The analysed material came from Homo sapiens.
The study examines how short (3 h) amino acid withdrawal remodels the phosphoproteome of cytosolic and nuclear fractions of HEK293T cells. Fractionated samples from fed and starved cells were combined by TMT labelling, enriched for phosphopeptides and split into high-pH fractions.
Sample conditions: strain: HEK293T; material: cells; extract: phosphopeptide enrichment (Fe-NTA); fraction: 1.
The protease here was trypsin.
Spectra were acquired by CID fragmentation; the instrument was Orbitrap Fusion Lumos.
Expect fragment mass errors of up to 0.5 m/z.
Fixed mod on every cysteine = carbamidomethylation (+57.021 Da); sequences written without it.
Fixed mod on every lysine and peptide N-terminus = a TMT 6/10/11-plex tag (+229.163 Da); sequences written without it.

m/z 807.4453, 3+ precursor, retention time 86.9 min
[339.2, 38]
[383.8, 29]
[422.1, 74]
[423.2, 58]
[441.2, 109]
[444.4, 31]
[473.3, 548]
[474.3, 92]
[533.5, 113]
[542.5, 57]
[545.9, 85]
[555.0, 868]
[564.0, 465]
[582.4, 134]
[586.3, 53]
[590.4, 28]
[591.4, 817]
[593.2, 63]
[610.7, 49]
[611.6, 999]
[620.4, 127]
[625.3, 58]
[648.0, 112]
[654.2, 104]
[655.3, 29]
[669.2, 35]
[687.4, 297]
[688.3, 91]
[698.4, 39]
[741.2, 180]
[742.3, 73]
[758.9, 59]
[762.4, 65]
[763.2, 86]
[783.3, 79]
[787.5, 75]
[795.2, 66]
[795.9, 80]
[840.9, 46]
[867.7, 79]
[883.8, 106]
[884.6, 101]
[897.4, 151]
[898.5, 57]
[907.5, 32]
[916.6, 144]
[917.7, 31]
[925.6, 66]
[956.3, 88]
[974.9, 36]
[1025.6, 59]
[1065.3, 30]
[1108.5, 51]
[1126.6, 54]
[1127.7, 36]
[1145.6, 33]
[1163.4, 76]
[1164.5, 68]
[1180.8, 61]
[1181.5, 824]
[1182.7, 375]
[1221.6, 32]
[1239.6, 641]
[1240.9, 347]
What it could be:
#1 TIAATPIQTLPQSQST[Phospho]PK (prob. 95%)
Mods: phosphorylation on T16; Matched intensity: 72%; Backbone bonds with an ion: 10 of 17; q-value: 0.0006; Precursor neutral mass: 2419.314 Da
Explained peaks:
[339.2, 38] (?)
[383.8, 29] (?)
[422.1, 74] (?)
[423.2, 58] (?)
[441.2, 109] (?)
[444.4, 31] (?)
[473.3, 548] (y2)
[474.3, 92] (y2 isotope)
[533.5, 113] (?)
[542.5, 57] (?)
[545.9, 85] (?)
[555.0, 868] (b9-H2O++)
[564.0, 465] (b9++)
[582.4, 134] (?)
[586.3, 53] (b4)
[590.4, 28] (?)
[591.4, 817] (y8++)
[593.2, 63] (?)
[610.7, 49] (?)
[611.6, 999] (b10-H2O++)
[620.4, 127] (b10++)
[625.3, 58] (?)
[648.0, 112] (y9++)
[654.2, 104] (y3)
[655.3, 29] (y3 isotope)
[669.2, 35] (?)
[687.4, 297] (b5)
[688.3, 91] (b5 isotope)
[698.4, 39] (y10++)
[741.2, 180] (y4)
[742.3, 73] (y4 isotope)
[758.9, 59] (?)
[762.4, 65] (y11++)
[763.2, 86] (?)
[783.3, 79] (?)
[787.5, 75] (?)
[795.2, 66] (?)
[795.9, 80] (?)
[840.9, 46] (?)
[867.7, 79] (?)
[883.8, 106] (b15++)
[884.6, 101] (?)
[897.4, 151] (b7)
[898.5, 57] (b7 isotope)
[907.5, 32] (?)
[916.6, 144] (?)
[917.7, 31] (?)
[925.6, 66] (b16-H3PO4++)
[956.3, 88] (y6)
[974.9, 36] (?)
[1025.6, 59] (b8)
[1065.3, 30] (?)
[1108.5, 51] (?)
[1126.6, 54] (b9)
[1127.7, 36] (b9 isotope)
[1145.6, 33] (?)
[1163.4, 76] (y8-H2O)
[1164.5, 68] (?)
[1180.8, 61] (?)
[1181.5, 824] (y8)
[1182.7, 375] (?)
[1221.6, 32] (b10-H2O)
[1239.6, 641] (b10)
[1240.9, 347] (?)